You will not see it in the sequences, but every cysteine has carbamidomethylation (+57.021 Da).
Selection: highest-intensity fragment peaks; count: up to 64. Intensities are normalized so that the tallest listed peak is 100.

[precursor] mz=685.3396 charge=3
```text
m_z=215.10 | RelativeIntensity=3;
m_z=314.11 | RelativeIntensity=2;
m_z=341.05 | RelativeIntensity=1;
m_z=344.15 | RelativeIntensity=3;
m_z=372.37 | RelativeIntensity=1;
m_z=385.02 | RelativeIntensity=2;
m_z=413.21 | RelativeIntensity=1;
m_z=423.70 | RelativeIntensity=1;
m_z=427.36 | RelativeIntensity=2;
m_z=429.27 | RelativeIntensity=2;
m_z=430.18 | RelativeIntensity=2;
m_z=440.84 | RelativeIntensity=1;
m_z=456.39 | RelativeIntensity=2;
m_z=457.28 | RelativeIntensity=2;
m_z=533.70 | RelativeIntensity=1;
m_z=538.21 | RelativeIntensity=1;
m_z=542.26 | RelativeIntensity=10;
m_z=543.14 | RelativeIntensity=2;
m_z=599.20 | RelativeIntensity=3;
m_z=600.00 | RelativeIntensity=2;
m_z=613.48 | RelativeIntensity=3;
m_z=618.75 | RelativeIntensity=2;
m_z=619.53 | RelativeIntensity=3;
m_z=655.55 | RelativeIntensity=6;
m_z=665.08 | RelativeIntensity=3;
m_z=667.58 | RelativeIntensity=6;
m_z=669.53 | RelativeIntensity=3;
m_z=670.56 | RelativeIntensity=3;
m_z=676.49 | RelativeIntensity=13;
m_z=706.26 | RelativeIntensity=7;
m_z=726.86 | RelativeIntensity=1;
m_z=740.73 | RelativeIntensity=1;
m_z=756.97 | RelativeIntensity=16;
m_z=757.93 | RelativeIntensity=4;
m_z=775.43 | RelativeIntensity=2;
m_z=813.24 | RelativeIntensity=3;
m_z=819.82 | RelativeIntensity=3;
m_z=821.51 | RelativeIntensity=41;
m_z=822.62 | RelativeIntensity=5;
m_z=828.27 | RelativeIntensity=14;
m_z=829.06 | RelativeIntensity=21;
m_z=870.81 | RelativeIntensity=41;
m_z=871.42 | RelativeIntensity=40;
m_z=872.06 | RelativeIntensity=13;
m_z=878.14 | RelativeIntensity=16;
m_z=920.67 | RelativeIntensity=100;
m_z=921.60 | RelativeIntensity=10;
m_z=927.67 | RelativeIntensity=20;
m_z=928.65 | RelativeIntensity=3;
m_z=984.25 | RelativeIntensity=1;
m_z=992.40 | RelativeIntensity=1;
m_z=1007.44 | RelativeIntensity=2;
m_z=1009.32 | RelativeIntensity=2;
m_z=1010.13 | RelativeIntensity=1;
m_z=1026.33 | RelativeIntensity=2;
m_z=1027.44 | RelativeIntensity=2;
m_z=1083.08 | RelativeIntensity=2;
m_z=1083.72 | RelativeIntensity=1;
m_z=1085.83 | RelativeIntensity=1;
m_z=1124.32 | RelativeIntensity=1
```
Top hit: AE[Methyl]VVETTQVYTEEETRR
Conf.: fairly confident
Mods: methylation on E2
Error: +0.3 ppm
Intensity explained: 47%
Bond coverage: 5 of 16
Protein's organism: Homo sapiens
Neutral mass: 2052.997 Da
Matched peaks:
* 920.67 = y(15)++ or y(7)+
* 821.51 = y(13)++
* 870.81 = y(14)++
* 756.97 = y(12)++
* 542.26 = b(5)+ or y(8)++
* 706.26 = y(11)++
* 215.10 = b(2)+

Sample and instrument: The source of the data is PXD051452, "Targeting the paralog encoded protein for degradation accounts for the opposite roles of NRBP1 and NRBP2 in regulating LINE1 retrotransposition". Sample origin: Homo sapiens. Sample details: strain: MCF-7; material: cells; extract: immunoprecipitate, in-gel trypsin digest. The digest was prepared with trypsin. Fragment masses are of low resolution, good to about 0.5 m/z.